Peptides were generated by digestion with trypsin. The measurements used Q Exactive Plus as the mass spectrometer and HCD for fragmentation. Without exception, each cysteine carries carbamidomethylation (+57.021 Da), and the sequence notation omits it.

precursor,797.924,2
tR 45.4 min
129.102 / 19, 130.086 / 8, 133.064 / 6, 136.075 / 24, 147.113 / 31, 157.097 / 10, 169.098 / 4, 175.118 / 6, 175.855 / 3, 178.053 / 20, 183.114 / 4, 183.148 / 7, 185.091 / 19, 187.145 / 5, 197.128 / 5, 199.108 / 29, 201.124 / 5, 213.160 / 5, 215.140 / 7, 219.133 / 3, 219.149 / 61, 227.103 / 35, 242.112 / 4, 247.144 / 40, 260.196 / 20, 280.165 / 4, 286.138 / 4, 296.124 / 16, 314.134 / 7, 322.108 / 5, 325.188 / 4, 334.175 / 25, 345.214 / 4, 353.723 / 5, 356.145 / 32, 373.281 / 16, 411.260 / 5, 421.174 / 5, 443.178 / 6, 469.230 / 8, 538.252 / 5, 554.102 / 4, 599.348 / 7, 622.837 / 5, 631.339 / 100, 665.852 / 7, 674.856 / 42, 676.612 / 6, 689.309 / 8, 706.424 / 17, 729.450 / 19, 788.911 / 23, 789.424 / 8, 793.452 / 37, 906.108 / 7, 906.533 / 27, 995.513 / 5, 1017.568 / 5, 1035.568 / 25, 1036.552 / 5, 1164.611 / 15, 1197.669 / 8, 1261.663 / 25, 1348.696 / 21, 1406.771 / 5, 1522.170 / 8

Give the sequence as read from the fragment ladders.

Precursor m/z 797.924 at 2+ works out to 1593.833 Da neutral mass.

The y series goes from the C-terminus, and its starting value is water plus a proton (19.018):
y1 147.113: +128.095 = K
y2 260.196: +113.083 = L/I
y3 373.281: +113.085 = L/I
y(n) 706.424: +333.143 = a gap (could be F + W, in either order)
y(n) 793.452: +87.028 = S
y(n) 906.533: +113.081 = L/I
y(n) 1035.568: +129.035 = E
y(n) 1164.611: +129.043 = E
y(n) 1261.663: +97.052 = P
y(n) 1348.696: +87.033 = S
Last y -> MH+ (whole peptide): 246.14 = a gap (could be F + V, in either order)

b ladder, starting at 1.007 for a proton, read from the N-terminus:
b2 247.144: +246.137 = a gap (could be F + V, in either order)
b3 334.175: +87.031 = S
b(n) 689.309: +355.134 = an open gap

These singly charged ions give only part of the sequence: <gap 246.137>SPEELS<gap 333.143>LLK. L = Leu or Ile.

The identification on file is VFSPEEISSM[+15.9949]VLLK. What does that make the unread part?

246.137 = VF (calculated 246.137)
333.143 = SM[+15.9949]V (calculated 333.136)
Whole peptide: calculated 1593.832 Da, measured 1593.833.

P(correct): 99%
Assigned peaks: 147.11 is y1; 260.20 is y2; 373.28 is y3; 706.42 is y6; 793.45 is y7; 906.53 is y8; 1035.57 is y9; 1164.61 is y10; 1261.66 is y11; 631.34 is y11^2+; 1348.70 is y12; 674.86 is y12^2+; 247.14 is b2; 334.18 is b3; 689.31 is b6; 129.10 is y1-18; 130.09 is y1-17; 729.45 is y7-64; 1017.57 is y9-18; 1197.67 is y11-64; 622.84 is y11-17^2+; 665.85 is y12-18^2+; 219.15 is a2; 788.91 is prec-18^2+; 789.42 is prec-17^2+; 157.10 is int SP-28; 183.11 is int IS-18; 185.09 is int SP; 199.11 is int PE-28; 201.12 is int IS; 213.16 is int VL; 227.10 is int PE; 296.12 is int SPE-18; 314.13 is int SPE; 322.11 is int SSM[+15.9949]; 356.15 is int PEE; 421.17 is int SSM[+15.9949]V; 443.18 is int SPEE; 469.23 is int PEEI